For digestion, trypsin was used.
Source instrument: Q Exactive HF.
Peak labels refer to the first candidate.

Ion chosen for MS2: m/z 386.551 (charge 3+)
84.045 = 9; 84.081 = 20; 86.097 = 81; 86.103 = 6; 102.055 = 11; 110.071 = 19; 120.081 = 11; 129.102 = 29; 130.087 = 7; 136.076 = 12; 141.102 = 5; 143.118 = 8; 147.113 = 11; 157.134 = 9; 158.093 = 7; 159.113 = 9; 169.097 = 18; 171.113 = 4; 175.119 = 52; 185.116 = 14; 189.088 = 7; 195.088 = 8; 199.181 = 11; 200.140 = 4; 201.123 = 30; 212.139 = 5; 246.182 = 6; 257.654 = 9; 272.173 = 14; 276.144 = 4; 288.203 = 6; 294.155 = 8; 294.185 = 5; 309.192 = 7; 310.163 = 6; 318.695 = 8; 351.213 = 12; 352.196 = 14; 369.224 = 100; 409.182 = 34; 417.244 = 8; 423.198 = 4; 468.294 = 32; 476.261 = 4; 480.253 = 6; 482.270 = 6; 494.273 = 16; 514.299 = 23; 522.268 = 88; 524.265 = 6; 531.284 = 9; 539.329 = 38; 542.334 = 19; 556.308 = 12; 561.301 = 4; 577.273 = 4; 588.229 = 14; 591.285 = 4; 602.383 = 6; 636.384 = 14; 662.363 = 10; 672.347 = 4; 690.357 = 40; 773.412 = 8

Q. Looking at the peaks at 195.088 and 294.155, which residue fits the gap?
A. A gap of 99.067 fits valine (V), residue mass 99.068.

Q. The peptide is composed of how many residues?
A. Residues: 11.

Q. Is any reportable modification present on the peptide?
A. The answer is no.

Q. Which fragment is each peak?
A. 175.119 (y1 +R), 272.173 (y2 +P), 369.224 (y3 +P), 185.116 (y3^2), 468.294 (y4 +V), 539.329 (y5 +A), 636.384 (y6 +P), 318.695 (y6^2), 195.088 (b2 +HG), 294.155 (b3 +V), 409.182 (b4 +D), 522.268 (b5 +L), 310.163 (b6^2 +P), 690.357 (b7 +A), 158.093 (y1-17), 351.213 (y3-18), 352.196 (y3-17), 276.144 (b3-18), 672.347 (b7-18), 494.273 (a5), 662.363 (a7), 141.102 (internal PA-28), 143.118 (internal AV-28), 169.097 (internal PA), 171.113 (internal AV), 86.097 (immonium L/I), 110.071 (immonium H)

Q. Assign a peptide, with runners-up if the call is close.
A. HGVDLPAVPPR
Certainty: 99%

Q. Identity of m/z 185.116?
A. m/z 185.116 corresponds to y3^2, i.e. the last 3 residues (PPR), charge 2+.

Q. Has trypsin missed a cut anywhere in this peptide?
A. Zero.

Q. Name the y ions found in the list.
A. y1, y2, y3, y4, y5 and y6.

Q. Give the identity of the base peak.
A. Identity of m/z 369.224: y3 - the last 3 residues (PPR), charge 1+.